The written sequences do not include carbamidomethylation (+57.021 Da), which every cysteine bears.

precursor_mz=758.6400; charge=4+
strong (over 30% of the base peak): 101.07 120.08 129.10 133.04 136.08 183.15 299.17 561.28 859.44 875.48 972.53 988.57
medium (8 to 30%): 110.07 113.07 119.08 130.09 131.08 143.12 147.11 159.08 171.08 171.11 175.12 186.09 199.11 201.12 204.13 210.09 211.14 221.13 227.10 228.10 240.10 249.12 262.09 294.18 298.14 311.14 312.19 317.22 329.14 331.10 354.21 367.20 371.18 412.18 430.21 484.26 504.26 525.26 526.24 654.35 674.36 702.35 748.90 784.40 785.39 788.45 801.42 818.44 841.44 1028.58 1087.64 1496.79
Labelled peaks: y(1) at 147.11, y(3) at 367.20, y(4) at 504.26, y(5) at 561.28, y(6) at 674.36, y(8) at 859.44, y(9) at 972.53, y(14) at 1496.79, y(14)++ at 748.90, b(2) at 159.08, y(1)-H2O at 129.10, y(1)-NH3 at 130.09, y(7)-NH3 at 785.39, b(3)-H2O at 228.10, b(4)-H2O at 329.14, a(2) at 131.08, internal PLT-H2O at 294.18, internal PEA at 298.14, internal ANI at 299.17, internal PLT at 312.19, internal CPL at 371.18, internal PEAN at 412.18, internal PLTFEN at 702.35, imm(Q) at 101.07, imm(H) at 110.07, imm(F) at 120.08, imm(C(cam)) at 133.04, imm(Y) at 136.08
Assignment: ASSTCPLTFENVKVPEANILGQIGHGYK isolated at M+1 (0.85) or something else (0.15)
Modifications: only the fixed ones; Formula: C134H212N36O42S; Calculated mass: 3029.5281 Da; Explained intensity: 58%; Bonds covered: 9 of 27; Protein match: Short/branched chain specific acyl-CoA dehydrogenase, mitochondrial (ACADSB, P45954)

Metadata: The sample was obtained from Homo sapiens. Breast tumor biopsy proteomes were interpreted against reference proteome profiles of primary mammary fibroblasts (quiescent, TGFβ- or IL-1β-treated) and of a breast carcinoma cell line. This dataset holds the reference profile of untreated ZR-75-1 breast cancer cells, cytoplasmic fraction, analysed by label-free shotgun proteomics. The digestion used trypsin. Method used for fragmentation: HCD.